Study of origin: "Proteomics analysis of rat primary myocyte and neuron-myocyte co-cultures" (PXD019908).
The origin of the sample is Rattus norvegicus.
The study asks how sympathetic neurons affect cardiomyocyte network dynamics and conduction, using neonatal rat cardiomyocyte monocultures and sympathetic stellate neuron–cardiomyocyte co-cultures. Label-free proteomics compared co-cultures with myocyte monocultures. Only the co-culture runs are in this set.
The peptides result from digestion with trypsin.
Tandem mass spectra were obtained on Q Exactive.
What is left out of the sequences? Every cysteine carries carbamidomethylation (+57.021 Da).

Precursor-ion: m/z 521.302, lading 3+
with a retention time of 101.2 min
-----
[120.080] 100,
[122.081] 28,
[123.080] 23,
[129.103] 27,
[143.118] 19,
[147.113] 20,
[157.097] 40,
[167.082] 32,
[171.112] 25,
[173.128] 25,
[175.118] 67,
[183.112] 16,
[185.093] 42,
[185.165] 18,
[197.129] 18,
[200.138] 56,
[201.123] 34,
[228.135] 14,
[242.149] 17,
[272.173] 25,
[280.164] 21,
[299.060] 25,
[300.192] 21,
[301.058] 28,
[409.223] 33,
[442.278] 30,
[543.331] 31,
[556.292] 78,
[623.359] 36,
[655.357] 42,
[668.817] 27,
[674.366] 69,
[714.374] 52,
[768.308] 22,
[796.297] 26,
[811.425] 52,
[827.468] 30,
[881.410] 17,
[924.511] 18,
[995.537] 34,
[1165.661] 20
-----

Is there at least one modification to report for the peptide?
No, none to report.

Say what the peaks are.
175.12 = y1, 442.28 = y4, 543.33 = y5, 674.37 = y6, 811.43 = y7, 924.51 = y8, 995.54 = y9, 1165.66 = y11, 185.09 = b2, 167.08 = b2-H2O, 280.16 = b3-H2O, 157.10 = a2, 242.15 = internal AVA, 300.19 = internal SLV

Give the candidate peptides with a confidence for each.
1. PSLVAVALHMTPGLR, 99%

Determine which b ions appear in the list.
b2.

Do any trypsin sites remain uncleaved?
None.

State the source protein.
Dihydroxyacetone phosphate acyltransferase (Gnpat, Q9ES71), residues 491 to 505.